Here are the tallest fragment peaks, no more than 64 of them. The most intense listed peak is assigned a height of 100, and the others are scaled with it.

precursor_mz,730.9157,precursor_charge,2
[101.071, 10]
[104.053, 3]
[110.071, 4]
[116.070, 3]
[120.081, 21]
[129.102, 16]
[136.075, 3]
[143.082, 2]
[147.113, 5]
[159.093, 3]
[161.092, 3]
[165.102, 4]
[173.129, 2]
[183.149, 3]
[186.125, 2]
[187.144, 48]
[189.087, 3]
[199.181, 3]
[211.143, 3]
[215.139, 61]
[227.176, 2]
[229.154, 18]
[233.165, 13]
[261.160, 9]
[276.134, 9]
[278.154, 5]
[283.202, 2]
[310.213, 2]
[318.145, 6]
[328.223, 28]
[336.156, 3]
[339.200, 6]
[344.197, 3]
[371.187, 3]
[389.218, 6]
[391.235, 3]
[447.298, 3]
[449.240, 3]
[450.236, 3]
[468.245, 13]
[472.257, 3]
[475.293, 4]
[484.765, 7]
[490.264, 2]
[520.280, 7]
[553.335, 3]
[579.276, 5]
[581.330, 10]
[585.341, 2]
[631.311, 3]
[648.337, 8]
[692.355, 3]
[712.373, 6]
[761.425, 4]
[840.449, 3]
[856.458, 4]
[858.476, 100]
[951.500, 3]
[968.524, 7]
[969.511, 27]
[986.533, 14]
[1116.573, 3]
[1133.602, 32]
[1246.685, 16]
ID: TLLFQPLQEIMK 99%
Modified residues: none
Mass error: +4.1 ppm
Cleavages seen: 10 of 11
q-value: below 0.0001
Species: Akkermansia muciniphila
Measured neutral mass: 1459.817 Da
Stretches of unproven order: T1-L2
Peak assignments:
y7	858.476
b2	215.139
a2	187.144
y9	1133.602
b3	328.223
y8-NH3	969.511
Imm-F	120.081
y10	1246.685
y1-H2O	129.102
y8	986.533
int. PLQE	468.245
int. LF-CO	233.165
int. PLQEI	581.330
Imm-Q	101.071
int. FQ	276.134
int. LF	261.160
y5	648.337
y8-H2O++	484.765
y4	520.280
y8-H2O	968.524
int. QPL	339.200
int. PLQEIM	712.373
int. LFQ	389.218
y2	278.154
y1	147.113
b4	475.293
y6	761.425
a4	447.298
int. LL-CO	199.181
int. PL-CO	183.149
y3	391.235
Imm-M	104.053
y5-NH3	631.311
int. PL	211.143
y9-NH3	1116.573
b5-H2O	585.341
int. LL	227.176
b3-H2O	310.213

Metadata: Taxon: Akkermansia muciniphila ATCC BAA-835. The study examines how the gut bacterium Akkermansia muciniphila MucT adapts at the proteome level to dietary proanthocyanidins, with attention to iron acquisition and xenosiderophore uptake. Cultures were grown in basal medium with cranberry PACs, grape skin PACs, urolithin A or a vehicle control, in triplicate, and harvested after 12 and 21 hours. The sample: strain: MucT (ATCC BAA-835); material: cells; medium: basal medium; treatment: vehicle control; time: 21 h. The peptides come from proteins digested with trypsin. These are HCD spectra acquired on Orbitrap Exploris 480.